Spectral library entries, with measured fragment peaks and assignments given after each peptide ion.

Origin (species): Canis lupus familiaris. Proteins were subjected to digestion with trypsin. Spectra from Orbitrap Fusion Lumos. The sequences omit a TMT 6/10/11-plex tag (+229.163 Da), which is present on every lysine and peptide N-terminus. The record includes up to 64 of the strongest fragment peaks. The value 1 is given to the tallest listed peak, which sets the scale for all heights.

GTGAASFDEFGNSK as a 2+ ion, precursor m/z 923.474
101.851; 0.06 | 104.810; 0.05 | 107.756; 0.06 | 113.086; 0.07 | 113.542; 0.08 |
121.282; 0.07 | 122.629; 0.08 | 123.673; 0.07 | 124.762; 0.07 | 136.423; 0.08 |
180.896; 0.09 | 230.170; 1.00 whole tag | 259.109; 0.10 | 287.192; 0.20 b1 | 347.983; 0.10 |
376.277; 0.15 y1 | 377.560; 0.11 | 395.739; 0.10 | 445.259; 0.15 b3 | 463.307; 0.15 y2 |
494.177; 0.11 | 516.299; 0.27 b4 | 555.404; 0.11 | 587.333; 0.26 b5 | 634.375; 0.14 y4 |
674.368; 0.14 b6 | 781.433; 0.14 y5 | 829.114; 0.10 | 895.663; 0.10 | 910.483; 0.18 y6 |
936.462; 0.32 b8 | 1065.510; 0.16 b9 | 1331.665; 0.12 | 1384.656; 0.17 y11-17 | 1387.851; 0.12 |
1464.031; 0.12 | 1645.645; 0.12 | 1671.789; 0.13 | 1691.819; 0.28 | 1828.936; 0.13
Certainty: 99%

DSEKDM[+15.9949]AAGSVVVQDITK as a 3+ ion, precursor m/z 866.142
110.060; 0.08 | 110.804; 0.12 | 113.670; 0.09 | 115.396; 0.08 | 121.708; 0.09 |
134.627; 0.10 | 135.556; 0.11 | 137.753; 0.10 | 147.927; 0.12 | 147.949; 0.26 |
147.963; 0.28 | 147.972; 0.51 | 147.982; 0.29 | 147.991; 0.19 | 169.794; 0.11 |
222.135; 0.13 | 228.134; 0.15 int. VQ | 230.170; 1.00 whole tag | 273.212; 0.22 | 289.708; 0.13 |
298.397; 0.13 | 317.199; 0.15 a1 | 376.275; 0.96 y1 | 401.286; 0.14 | 447.310; 0.15 |
477.324; 0.57 y2 | 528.743; 0.15 | 590.407; 0.65 y3 | 594.320; 0.19 | 614.325; 0.15 |
629.838; 0.17 | 645.342; 0.19 | 658.351; 0.15 | 679.474; 0.14 | 692.859; 0.26 |
705.435; 0.60 y4 | 737.401; 0.36 | 742.393; 0.35 | 748.565; 0.13 | 774.392; 0.17 b11-18^2 |
783.398; 0.17 b11^2 | 816.470; 0.19 y5-17 | 832.931; 0.20 b12^2 | 833.492; 0.54 y5 | 850.972; 0.18 |
882.457; 0.16 | 906.640; 0.15 | 932.563; 0.72 y6 | 972.010; 0.33 | 978.398; 0.15 |
1005.524; 0.16 | 1031.628; 0.32 y7 | 1033.556; 0.62 b5 | 1130.684; 0.19 | 1251.631; 0.19 b7 |
1374.727; 0.23 | 1402.722; 0.70 b10-64 | 1448.706; 0.16 b10-18 | 1466.722; 0.57 b10 | 1501.788; 0.63 b11-64 |
1576.902; 0.20 | 1600.859; 0.51 b12-64 | 2376.290; 0.24 | 2532.411; 0.33
Certainty: 99%